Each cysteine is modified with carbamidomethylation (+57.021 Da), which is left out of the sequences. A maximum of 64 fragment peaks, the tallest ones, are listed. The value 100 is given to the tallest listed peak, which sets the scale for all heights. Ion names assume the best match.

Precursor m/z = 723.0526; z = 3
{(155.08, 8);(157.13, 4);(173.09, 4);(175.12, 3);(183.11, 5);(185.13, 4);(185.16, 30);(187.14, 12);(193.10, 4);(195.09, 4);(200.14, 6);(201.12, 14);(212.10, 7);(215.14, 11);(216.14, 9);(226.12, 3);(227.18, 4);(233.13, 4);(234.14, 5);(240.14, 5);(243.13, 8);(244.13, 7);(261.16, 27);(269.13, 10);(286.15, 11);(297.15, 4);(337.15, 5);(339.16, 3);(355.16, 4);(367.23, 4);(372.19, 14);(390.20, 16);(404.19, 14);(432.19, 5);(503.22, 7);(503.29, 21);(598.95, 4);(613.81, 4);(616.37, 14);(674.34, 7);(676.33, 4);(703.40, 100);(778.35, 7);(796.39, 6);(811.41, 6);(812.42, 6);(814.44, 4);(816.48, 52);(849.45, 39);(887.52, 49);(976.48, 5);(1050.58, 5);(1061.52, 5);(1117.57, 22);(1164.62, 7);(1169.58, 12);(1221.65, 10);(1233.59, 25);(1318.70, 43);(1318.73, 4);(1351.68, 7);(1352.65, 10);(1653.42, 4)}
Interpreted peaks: y2 +NK 261.16, y3 +E 390.20, y4 +I 503.29, y5 +I 616.37, y6 +S 703.40, y7 +I 816.48, y8 +A 887.52, y9 +Y 1050.58, y11 +GG 1164.62, y12 +G 1221.65, y13 +P 1318.70, y16 2+ +FSA 812.42, b2 +SK 216.14, b8 849.45, b12 1117.57, b14 +YA 1351.68, b14 2+ 676.33, y2-NH3 244.13, y3-H2O 372.19, b6-NH3 674.34, internal-PG 155.08, internal-AI-CO 157.13, internal-LS-H2O 183.11, internal-AI 185.13, internal-LS 201.12, internal-PGG 212.10, internal-IE-CO 215.14, internal-APG 226.12, internal-II 227.18, internal-IE 243.13, internal-PGGG 269.13, internal-PGGGY 432.19
ID: SKLSQFSAPGGGYAISIIENK
P(correct): 99%
Also possible: n/a
Formula: C97H155N25O31
Intensity explained: 71%
Cleavages seen: 13 of 20
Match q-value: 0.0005
Organism: Flavobacterium johnsoniae
Measured neutral mass: 2166.136 Da
Stretches of unproven order: S1-K2, L3-Q5, F6-A8, N20-K21

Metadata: Organism: Flavobacterium johnsoniae. Experimental condition: strain: CJ1827 (streptomycin-resistant derivative of ATCC 17061); material: cell lysate; medium: Casitone Yeast Extract (CYE); extract: anti-GFP co-immunoprecipitation after DSSO cross-linking. Protease: trypsin. MS instrument: Q Exactive Plus. These are deconvoluted peaks, so an ion of higher charge, the precursor included, can appear at its 1+ m/z.